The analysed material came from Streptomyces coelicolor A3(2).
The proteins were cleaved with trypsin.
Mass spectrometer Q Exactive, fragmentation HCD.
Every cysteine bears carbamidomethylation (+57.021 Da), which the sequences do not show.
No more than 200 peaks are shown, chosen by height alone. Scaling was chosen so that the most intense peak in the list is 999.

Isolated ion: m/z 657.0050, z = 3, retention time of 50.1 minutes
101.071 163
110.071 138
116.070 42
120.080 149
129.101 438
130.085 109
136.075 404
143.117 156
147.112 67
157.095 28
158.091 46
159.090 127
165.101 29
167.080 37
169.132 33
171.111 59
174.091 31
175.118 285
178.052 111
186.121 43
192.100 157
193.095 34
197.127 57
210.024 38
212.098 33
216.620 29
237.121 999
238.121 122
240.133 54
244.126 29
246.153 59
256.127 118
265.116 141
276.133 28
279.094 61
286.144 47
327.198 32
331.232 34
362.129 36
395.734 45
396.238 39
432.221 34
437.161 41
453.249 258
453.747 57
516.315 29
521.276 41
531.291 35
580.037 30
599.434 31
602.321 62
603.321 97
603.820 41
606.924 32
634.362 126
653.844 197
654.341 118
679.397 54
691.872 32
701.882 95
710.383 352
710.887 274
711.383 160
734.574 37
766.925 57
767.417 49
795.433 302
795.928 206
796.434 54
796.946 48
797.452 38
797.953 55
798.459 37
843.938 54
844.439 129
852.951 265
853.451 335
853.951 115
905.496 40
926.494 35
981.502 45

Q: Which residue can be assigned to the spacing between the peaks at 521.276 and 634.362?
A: The distance between the peaks is 113.086, which fits the residue mass of leucine or isoleucine (L/I), 113.084.

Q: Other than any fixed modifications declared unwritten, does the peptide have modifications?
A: No modifications to list.

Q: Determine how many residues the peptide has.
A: Residue count: 17.

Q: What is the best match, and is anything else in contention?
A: TYDGILTGKDDRLAFQR, 0.99

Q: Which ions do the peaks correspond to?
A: 237.121 a2+, 136.075 immonium Y, 710.383 y12++, 853.451 y15++ isotope, 795.433 y14++, 175.118 y1+, 710.887 y12++ isotope, 852.951 y15++, 453.249 y7++, 795.928 y14++ isotope, 653.844 y11++, 101.071 immonium Q, 711.383 y12++ 2nd isotope, 143.117 internal-GI-CO, 120.080 immonium F, 265.116 b2+, 844.439 y15-NH3++, 634.362 y5+, 654.341 y11++ isotope, 853.951 y15++ 2nd isotope, 603.321 y10++, 701.882 y12-NH3++, 279.094 internal-YD, 171.111 internal-GI, 453.747 y7++ isotope, 766.925 y13++, 796.434 y14++ 2nd isotope, 843.938 y15-H2O++, 286.144 y2-NH3+, 158.091 y1-NH3+, 395.734 y6++, 186.121 internal-GK, 437.161 b4+, 603.820 y10++ isotope, 521.276 y4+, 905.496 y7+, 396.238 y6++ isotope, 362.129 b3-H2O+, 244.126 internal-KD, 276.133 internal-FQ

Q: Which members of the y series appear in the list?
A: y1, y4, y5, y6, y7, y10, y11, y12, y13, y14 and y15.